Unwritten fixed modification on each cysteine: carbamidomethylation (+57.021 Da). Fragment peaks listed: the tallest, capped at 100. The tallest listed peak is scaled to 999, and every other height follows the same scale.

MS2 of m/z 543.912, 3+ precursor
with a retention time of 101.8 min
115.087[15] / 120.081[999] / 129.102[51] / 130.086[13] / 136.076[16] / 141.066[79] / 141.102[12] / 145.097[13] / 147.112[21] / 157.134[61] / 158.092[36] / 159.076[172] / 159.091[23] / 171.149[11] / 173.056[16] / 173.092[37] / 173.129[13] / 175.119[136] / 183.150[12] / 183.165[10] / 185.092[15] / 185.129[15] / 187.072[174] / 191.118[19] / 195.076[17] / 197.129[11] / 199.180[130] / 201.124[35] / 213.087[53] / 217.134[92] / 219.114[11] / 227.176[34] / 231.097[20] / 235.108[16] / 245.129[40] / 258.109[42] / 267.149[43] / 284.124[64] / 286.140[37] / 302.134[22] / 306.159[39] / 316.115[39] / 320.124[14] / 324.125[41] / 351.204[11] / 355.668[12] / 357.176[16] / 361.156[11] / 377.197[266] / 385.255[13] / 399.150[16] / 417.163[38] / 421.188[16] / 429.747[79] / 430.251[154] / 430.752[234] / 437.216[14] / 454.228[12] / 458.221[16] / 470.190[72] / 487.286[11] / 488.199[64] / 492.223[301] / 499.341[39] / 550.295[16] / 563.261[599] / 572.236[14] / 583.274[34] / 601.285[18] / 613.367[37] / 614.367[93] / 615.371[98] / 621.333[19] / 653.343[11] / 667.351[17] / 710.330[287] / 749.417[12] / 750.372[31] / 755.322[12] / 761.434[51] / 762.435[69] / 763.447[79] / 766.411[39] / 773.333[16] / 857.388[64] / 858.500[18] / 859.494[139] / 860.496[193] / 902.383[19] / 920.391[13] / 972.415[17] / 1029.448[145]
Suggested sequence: GEETAIGDFFADAMR
Match confidence: near certain, 99%
Other possibilities: none close
Mods: none; Elemental formula: C70H104N18O25S; Share of listed intensity explained: 62%; Bond coverage: 12 of 14; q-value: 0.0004; Source protein: Bifunctional metallophosphatase/5'-nucleotidase (F7D13_02635, A0ABX6EHT4); Order not fixed by the main ion series: G1-E2, G7-D8
Peaks accounted for: 120.081 [immonium F] | 563.261 [y5] | 492.223 [y4] | 710.330 [y6] | 377.197 [y3] | 187.072 [b2] | 159.076 [a2] | 1029.448 [y9] | 175.119 [y1] | 470.190 [b5-H2O] | 488.199 [b5] | 284.124 [int. ETA-H2O] | 157.134 [int. AI-CO] | 213.087 [int. ET-H2O] | 258.109 [int. ADA] | 306.159 [y2] | 316.115 [b3] | 417.163 [b4] | 173.092 [int. TA] | 286.140 [int. IGD] | 158.092 [y1-NH3] | 583.274 [b6-H2O] | 302.134 [int. ETA] | 231.097 [int. ET] | 191.118 [int. FA-CO] | 902.383 [b9-H2O] | 601.285 [b6] | 357.176 [int. AIGD] | 773.333 [b8] | 399.150 [b4-H2O] | 173.056 [int. GD] | 185.129 [int. AI] | 320.124 [int. GDF] | 145.097 [int. TA-CO] | 755.322 [b8-H2O] | 355.668 [y6++] | 219.114 [int. FA]

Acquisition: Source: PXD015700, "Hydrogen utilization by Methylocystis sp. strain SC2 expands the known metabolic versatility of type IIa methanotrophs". organism=Methylocystis hydrogenophila. Conditions of this sample: strain: SC2; material: cells. The protein sample was treated with trypsin for digestion. The mass spectrometer used for acquisition was Q Exactive.